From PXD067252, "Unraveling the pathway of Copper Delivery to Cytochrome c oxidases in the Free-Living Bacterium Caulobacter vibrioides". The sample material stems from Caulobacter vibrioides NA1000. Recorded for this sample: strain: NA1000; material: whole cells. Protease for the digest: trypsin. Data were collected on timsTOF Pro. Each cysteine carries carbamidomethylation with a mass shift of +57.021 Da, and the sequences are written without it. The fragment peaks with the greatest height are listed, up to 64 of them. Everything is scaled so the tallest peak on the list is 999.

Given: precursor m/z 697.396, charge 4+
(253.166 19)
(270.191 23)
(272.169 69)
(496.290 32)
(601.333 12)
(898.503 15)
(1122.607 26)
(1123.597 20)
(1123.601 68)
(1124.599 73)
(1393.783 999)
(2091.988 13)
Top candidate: AWPLMRSVLFETLRLYPSAPLIGR [0.60] / another sequence or form [0.40]
Annotated peaks: 1393.783 (parent^2), 898.503 (b15-18^2), 601.333 (b10^2)